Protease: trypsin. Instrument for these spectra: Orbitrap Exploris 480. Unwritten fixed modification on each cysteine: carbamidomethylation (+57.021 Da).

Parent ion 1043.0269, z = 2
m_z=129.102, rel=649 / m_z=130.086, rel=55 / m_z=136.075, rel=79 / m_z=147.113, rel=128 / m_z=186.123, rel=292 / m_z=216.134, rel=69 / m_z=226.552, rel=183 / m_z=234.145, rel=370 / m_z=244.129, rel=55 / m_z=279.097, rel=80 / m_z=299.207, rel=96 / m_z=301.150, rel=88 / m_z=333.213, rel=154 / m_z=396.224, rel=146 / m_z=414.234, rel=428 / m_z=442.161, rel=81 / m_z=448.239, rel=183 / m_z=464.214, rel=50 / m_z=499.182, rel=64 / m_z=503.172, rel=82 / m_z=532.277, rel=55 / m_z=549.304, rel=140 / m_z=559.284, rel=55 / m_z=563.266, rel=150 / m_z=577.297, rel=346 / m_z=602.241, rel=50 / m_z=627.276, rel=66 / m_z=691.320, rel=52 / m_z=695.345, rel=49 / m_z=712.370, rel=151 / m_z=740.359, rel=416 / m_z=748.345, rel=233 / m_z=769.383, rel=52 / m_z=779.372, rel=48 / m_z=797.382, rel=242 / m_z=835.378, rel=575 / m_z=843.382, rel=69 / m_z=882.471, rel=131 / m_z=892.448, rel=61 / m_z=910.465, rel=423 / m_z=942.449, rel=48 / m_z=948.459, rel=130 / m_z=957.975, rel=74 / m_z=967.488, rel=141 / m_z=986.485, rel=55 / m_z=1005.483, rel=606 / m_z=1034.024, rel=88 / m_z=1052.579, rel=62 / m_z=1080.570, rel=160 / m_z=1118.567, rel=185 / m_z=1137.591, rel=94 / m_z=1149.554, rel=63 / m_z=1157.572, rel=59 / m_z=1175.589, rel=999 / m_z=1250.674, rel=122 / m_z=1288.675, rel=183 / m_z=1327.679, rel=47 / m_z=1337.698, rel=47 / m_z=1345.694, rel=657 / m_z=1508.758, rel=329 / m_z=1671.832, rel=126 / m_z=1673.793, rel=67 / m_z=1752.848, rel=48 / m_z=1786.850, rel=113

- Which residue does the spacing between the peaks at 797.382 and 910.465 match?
  Gap 113.083: leucine or isoleucine (L/I), residue mass 113.084.

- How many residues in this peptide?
  Number of residues: 20.

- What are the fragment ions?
  129.102,y1-H2O
130.086,y1-NH3
136.075,immonium Y
147.113,y1
186.123,int(GK)
216.134,y2-H2O
234.145,y2
244.129,int(KD)
279.097,int(DY)
299.207,b3
301.150,int(GKD)
333.213,y3
396.224,b4-H2O
414.234,b4
442.161,int(DYY)
448.239,y4
464.214,int(GKDY)
499.182,int(DYYG)
532.277,b10-NH3^2+
549.304,a5
559.284,b5-H2O
563.266,y5
577.297,b5
691.320,y6
712.370,a6
740.359,b6
748.345,y7
769.383,a7
779.372,b7-H2O
797.382,b7
835.378,y8
882.471,a8
892.448,b8-H2O
910.465,b8
948.459,y9
957.975,y18^2+
967.488,b9
986.485,y19^2+
1005.483,y10
1034.024,prec-H2O^2+
1052.579,a10
1080.570,b10
1118.567,y11
1137.591,b11
1157.572,y12-H2O
1175.589,y12
1250.674,b12
1288.675,y13
1327.679,y14-H2O
1337.698,b13
1345.694,y14
1508.758,y15
1671.832,y16
1752.848,b17
1786.850,y17

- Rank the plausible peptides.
  LGKDYYGIGLGISGQDDVSK (confidence 0.99)